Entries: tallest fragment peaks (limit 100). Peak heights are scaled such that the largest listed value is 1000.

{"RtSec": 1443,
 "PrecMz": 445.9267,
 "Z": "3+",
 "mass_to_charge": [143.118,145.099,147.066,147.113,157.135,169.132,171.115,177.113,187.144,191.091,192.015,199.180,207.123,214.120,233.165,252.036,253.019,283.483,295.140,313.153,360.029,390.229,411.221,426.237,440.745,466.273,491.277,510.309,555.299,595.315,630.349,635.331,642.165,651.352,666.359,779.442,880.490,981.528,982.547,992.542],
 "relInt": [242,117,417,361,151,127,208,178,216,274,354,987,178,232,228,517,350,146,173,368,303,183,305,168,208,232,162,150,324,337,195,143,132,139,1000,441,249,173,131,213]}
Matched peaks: [(147.113, "y1 +K"), (466.273, "y3 +YR"), (595.315, "y4 +E"), (666.359, "y5 +A"), (779.442, "y6 +I"), (390.229, "y6++"), (880.490, "y7 +T"), (440.745, "y7++"), (981.528, "y8 +T"), (491.277, "y8++"), (555.299, "y10++ +GA"), (199.180, "a2"), (143.118, "internal-IG-CO"), (171.115, "internal-IG")]
Hits: {"LIGATTIAEYRK": 0.99}
PTMs: none
Formula: C60H102N16O18
Theoretical neutral mass: 1334.7558 Da
Mass error: +1.8 ppm
Share of listed intensity explained: 46%
Bonds covered: 8 of 11
Residues whose order the peaks leave open: G3-A4, Y10-R11

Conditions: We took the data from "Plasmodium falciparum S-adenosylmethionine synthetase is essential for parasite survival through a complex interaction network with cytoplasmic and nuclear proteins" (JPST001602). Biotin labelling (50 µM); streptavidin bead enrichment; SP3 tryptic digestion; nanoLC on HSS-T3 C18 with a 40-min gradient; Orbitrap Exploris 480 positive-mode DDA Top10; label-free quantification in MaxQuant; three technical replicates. The sample: organism: Plasmodium falciparum; strain: NF54; extract: streptavidin pull-down of biotinylated proteins; method: nanoLC-MS/MS Orbitrap Exploris 480 DDA positive mode. Digestion enzyme: trypsin. Method used for fragmentation: HCD.